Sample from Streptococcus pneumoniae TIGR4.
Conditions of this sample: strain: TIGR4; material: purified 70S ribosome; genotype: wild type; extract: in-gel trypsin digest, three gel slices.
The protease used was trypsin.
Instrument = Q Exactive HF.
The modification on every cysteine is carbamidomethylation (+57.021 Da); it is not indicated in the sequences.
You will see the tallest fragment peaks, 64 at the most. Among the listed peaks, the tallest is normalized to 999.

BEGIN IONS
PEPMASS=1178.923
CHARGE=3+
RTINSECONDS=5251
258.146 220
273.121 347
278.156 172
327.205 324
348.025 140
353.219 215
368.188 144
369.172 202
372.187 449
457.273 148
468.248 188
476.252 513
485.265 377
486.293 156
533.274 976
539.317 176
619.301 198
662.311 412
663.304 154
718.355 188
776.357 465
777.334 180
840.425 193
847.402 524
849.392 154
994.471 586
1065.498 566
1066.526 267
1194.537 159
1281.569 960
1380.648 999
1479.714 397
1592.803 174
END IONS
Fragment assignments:
278.156: y2+
476.252: y4+
533.274: y5+
662.311: y6+
776.357: y7+
847.402: y8+
994.471: y9+
1065.498: y10+
1194.537: y11+
1281.569: y12+
1380.648: y13+
1479.714: y14+
1592.803: y15+
327.205: b3+
485.265: b5+
468.248: b5-NH3+
1066.526: b11-NH3+
457.273: a5+
258.146: int(SAV)
273.121: int(NSA)
372.187: int(NSAV)
Best hit: VLNSAVANAENNFGLDKANLVVSEAFANEGPTMK, 90%
Elemental formula: C153H244N42O52S | Calculated monoisotopic mass: 3533.7460 Da | Intensity explained: 81% | Source protein: Large ribosomal subunit protein uL22 (rplV, P61182) | Protein positions: 54-87